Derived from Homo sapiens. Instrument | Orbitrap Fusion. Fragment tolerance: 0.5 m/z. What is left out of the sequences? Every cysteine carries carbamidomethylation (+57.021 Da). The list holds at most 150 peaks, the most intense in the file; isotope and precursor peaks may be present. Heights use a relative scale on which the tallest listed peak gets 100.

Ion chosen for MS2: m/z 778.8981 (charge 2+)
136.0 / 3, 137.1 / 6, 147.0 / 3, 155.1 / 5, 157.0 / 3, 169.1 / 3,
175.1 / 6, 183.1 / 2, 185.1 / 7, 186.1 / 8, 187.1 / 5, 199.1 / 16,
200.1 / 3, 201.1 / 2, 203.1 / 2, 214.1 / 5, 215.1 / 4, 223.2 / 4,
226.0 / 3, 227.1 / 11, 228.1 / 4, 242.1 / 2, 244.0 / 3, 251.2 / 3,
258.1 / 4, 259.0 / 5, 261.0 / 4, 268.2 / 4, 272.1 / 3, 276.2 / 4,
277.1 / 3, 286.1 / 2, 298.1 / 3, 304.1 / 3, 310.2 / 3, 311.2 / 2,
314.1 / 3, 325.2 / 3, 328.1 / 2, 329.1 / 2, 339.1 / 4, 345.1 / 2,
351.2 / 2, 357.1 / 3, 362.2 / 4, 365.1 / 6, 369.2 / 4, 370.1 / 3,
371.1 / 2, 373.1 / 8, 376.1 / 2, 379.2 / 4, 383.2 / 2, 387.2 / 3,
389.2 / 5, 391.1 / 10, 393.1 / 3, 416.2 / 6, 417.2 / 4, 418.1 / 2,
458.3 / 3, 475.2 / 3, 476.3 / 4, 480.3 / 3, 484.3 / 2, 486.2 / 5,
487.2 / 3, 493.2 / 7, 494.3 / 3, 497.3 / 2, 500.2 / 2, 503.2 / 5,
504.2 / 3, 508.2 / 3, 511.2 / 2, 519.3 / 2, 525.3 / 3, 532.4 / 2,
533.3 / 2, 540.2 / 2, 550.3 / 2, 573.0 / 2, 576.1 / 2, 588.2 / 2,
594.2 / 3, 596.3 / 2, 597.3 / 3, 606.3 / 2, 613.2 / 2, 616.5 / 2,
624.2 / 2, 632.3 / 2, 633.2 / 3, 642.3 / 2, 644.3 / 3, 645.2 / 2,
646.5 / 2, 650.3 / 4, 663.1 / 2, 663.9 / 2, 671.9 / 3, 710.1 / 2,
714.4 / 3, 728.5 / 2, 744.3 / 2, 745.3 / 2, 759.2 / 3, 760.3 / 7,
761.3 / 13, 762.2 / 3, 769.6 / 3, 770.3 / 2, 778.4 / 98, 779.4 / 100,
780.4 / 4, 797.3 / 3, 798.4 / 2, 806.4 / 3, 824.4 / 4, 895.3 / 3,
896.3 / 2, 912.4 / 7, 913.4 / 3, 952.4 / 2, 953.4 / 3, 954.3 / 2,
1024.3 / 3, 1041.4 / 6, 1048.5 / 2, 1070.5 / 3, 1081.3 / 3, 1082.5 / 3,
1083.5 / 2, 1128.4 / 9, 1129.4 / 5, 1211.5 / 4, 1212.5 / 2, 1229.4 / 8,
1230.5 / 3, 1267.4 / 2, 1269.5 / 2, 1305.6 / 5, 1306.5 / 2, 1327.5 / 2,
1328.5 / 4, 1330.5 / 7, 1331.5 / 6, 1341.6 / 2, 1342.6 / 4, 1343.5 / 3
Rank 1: ILTTSEDSNAQEIK[Label:13C(6)15N(2)], 99%
Share of listed intensity explained: 19%; Species: Homo sapiens; Neutral mass: 1555.782 Da; Order taken from the database: S8-N9, Q11-E12
Explained peaks: 155.1 y1; 268.2 y2; 525.3 y4; 596.3 y5; 797.3 y7; 912.4 y8; 1041.4 y9; 1128.4 y10; 1229.4 y11; 1330.5 y12; 227.1 b2; 328.1 b3; 760.3 b7; 137.1 y1-18; 379.2 y3-18; 508.2 y4-17; 895.3 y8-17; 1211.5 y11-18; 310.2 b3-18; 199.1 a2; 798.4 y7+i; 896.3 y8-17+i; 913.4 y8+i; 1129.4 y10+i; 1230.5 y11+i; 1331.5 y12+i